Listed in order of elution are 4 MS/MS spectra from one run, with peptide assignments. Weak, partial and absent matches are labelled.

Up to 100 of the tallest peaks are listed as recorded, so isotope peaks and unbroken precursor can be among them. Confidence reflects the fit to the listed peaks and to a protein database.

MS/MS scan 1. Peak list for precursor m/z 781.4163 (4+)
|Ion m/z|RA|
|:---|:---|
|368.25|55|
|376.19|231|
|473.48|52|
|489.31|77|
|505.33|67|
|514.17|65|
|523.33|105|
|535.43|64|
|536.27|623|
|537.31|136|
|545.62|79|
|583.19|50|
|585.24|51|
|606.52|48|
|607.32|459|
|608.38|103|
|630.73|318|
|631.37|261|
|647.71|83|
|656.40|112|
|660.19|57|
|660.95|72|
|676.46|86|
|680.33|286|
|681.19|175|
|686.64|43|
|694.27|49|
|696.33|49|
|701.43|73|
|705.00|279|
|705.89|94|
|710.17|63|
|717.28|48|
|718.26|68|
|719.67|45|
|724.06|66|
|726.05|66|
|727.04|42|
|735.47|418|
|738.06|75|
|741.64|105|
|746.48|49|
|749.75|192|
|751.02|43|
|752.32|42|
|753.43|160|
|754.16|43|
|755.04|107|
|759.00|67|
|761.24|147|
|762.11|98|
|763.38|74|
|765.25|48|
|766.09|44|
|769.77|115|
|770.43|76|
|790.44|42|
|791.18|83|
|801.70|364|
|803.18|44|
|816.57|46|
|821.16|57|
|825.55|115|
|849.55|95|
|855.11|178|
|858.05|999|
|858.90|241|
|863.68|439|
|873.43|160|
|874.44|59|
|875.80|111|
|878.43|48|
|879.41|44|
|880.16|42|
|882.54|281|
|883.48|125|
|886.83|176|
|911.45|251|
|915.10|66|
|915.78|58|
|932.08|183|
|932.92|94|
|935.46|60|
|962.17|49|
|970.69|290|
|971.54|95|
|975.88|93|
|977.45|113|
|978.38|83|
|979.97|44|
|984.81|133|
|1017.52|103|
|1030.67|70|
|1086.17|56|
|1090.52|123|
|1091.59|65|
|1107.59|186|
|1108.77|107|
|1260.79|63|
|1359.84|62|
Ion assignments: y1 = 376.19, y2 = 536.27, y2 13C = 537.31, y3 = 607.32, y3 13C = 608.38, b8²⁺ = 630.73, y10²⁺ = 676.46, b9²⁺ = 680.33, y11²⁺ = 705.00, y4 = 735.47, b11²⁺ = 801.70, y13²⁺ = 825.55, b12²⁺ = 858.05, y14²⁺ = 882.54, b13²⁺ = 886.83, y15²⁺ = 932.08, y6 = 935.46, b15-H2O²⁺ = 970.69, b6 = 977.45, b6 13C = 978.38, y16²⁺ = 1017.52, b7 = 1090.52, b7 13C = 1091.59, b8 = 1260.79, b9 = 1359.84
Peptide: [+229.1629]-SC[+57.0215]NC[+57.0215]LLLK[+42.0106]VNQIGSVTESLQAC[+57.0215]K[+229.1629] - firm, 99%
Mass error: +0.7 ppm

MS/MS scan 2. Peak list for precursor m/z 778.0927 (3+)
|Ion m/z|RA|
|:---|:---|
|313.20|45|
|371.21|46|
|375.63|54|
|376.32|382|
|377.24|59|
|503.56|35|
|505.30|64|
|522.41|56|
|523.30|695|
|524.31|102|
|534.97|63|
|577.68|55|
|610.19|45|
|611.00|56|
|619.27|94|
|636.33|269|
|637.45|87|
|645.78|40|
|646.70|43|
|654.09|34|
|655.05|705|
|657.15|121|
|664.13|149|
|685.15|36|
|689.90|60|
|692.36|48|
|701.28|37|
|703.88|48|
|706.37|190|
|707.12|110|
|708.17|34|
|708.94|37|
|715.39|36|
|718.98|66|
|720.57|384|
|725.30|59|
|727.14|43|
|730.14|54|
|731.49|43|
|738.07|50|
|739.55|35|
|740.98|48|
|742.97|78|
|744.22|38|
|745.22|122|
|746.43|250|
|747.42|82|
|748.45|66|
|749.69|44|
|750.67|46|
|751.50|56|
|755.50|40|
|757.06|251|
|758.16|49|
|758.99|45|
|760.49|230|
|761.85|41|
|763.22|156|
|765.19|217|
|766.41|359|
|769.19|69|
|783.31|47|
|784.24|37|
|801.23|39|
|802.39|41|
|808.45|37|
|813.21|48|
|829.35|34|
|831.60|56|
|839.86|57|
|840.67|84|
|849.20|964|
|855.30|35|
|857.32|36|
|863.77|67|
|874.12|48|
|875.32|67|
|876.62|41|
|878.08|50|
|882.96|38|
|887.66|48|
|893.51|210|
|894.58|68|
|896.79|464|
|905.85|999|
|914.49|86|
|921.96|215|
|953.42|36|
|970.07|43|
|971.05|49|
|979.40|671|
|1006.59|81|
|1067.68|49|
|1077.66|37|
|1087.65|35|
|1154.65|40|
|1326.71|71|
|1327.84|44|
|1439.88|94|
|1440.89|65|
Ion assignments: y1 = 376.32, y1 13C = 377.24, y2 = 523.30, y2 13C = 524.31, y3 or b4 = 636.33, b11-H2O²⁺ = 655.05, b11²⁺ = 664.13, y11²⁺ = 718.98, b12²⁺ = 720.57, y4 or b5-H2O = 765.19, b5 = 783.31, y13²⁺ or b14²⁺ = 849.20, y5 = 893.51, y5 13C = 894.58, b15-H2O²⁺ or b6 = 896.79, b15²⁺ = 905.85, b7 = 953.42, b16²⁺ = 979.40, y6 = 1006.59, b8 = 1067.68, y7 = 1077.66, b9 = 1154.65, b11 = 1326.71, b11 13C = 1327.84, b12 = 1439.88, b12 13C = 1440.89
Peptide: [+229.1629]-MSSTFIGNSTAIQELFK[+229.1629] - speculative, 35%; alternatively [+229.1629]-M[+15.9949]SATFIGNSTAIQELFK[+229.1629] - speculative, 35%; alternatively [+229.1629]-M[+15.9949]ASTFIGNSTAIQELFK[+229.1629] - speculative, 15%
More than one sequence is compatible with the scan.

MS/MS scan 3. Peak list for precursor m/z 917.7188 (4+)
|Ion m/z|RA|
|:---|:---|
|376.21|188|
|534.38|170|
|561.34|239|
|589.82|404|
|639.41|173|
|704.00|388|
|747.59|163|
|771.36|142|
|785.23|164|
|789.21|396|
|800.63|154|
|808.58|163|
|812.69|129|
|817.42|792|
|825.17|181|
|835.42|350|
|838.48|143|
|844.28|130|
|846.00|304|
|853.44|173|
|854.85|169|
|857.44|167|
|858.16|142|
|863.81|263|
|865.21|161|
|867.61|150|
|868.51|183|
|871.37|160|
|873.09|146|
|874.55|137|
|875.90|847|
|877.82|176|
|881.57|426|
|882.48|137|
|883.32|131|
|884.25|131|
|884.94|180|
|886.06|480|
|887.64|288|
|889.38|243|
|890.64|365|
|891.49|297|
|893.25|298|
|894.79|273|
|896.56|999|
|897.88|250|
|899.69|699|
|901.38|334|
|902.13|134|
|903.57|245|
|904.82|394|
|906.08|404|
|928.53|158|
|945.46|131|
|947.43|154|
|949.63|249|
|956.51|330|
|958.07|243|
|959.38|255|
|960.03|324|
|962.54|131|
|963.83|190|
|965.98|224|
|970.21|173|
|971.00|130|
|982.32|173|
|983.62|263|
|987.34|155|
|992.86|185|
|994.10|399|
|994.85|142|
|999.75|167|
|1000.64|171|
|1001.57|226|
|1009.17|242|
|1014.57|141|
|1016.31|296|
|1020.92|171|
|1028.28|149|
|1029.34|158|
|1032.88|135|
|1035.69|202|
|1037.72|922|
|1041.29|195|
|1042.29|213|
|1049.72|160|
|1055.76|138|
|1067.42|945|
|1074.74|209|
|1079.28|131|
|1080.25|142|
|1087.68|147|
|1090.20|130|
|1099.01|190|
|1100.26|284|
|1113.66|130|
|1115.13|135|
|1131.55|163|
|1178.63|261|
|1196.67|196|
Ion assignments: y1 = 376.21, y4 = 561.34, y14²⁺ = 835.42, b15²⁺ = 875.90, y15²⁺ = 886.06, b16²⁺ = 949.63, b25³⁺ = 956.51, b26³⁺ = 994.10, y17²⁺ = 1009.17, y18²⁺ = 1037.72, y9 = 1067.42, y20²⁺ = 1131.55, b9 = 1178.63
Peptide: [+229.1629]-WGDAGAEYVVESTGVFTTMEK[+42.0106]AGAHLQGGAK[+229.1629] - firm, 99%
Mass error: +1.8 ppm

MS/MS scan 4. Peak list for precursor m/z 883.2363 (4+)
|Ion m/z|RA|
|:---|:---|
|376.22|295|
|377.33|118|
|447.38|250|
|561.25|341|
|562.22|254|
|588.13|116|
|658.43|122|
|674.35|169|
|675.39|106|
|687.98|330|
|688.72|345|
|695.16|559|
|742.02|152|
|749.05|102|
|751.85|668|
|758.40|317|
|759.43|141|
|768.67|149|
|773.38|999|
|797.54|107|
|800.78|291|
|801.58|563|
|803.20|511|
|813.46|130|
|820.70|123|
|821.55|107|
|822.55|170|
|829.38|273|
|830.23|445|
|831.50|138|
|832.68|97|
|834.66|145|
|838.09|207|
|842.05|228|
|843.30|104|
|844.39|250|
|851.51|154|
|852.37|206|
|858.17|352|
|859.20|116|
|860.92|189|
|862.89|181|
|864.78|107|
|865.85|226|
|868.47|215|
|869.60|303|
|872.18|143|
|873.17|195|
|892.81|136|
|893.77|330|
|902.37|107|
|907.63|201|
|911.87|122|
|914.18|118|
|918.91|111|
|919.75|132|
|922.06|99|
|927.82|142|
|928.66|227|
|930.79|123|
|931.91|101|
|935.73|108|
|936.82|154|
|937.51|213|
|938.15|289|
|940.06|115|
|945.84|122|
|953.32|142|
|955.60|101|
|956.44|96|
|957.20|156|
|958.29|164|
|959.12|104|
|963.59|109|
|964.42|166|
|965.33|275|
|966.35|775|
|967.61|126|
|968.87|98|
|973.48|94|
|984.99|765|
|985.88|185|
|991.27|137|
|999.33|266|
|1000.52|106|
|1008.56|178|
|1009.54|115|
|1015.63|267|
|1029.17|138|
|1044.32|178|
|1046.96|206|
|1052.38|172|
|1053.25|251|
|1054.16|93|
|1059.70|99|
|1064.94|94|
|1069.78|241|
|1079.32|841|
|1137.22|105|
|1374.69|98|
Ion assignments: y1 = 376.22, y2 = 447.38, y3 = 561.25, y4 = 674.35, y10²⁺ = 687.98, b5 = 758.40, b5 13C = 759.43, b14²⁺ or y12²⁺ = 829.38, b15²⁺ = 858.17, b16²⁺ = 893.77, y6 = 902.37, y10 = 1374.69
Peptide: [+229.1629]-ELASQPDVDGFLVGGASLK[+42.0106]PEFVDIINAK[+229.1629] - firm, 99%
Mass error: +1.1 ppm

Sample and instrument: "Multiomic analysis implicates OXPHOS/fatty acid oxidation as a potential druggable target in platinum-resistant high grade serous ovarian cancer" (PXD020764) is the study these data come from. Source species: Homo sapiens. Conditions of this sample: material: cells; health: high grade serous ovarian cancer; extract: acetyl-lysine peptide enrichment (acetylome); multiplexed conditions: cell line pairs (platinum-sensitive and resistant), carboplatin 8 h, 24 h or vehicle, plus bridge channel. Digest: trypsin. The instrument was Orbitrap Fusion, and the fragmentation method was CID. Fragment tolerance: 0.5 m/z.